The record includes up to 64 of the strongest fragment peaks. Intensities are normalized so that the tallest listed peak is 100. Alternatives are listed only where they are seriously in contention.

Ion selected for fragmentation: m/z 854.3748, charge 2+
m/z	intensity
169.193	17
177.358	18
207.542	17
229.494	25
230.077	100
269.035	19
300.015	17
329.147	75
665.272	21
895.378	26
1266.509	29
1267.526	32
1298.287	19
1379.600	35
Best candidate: NDVLNQETEEEMEK
Match probability: 0.90
Error: +2.7 ppm
Cleavages seen: 5 of 13
Interpreted peaks:
230.077  b2
329.147  b3
665.272  y5
895.378  y7
1266.509  y10
1379.600  y11

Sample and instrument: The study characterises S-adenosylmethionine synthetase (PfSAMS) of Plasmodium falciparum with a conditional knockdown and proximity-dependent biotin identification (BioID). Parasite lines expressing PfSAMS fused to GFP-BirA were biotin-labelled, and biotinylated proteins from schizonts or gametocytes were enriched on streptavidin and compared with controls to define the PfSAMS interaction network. Recorded for this sample: organism: Plasmodium falciparum; strain: NF54; extract: streptavidin pull-down of biotinylated proteins; method: nanoLC-MS/MS Orbitrap Exploris 480 DDA positive mode. Digest: trypsin. Method used for fragmentation: HCD.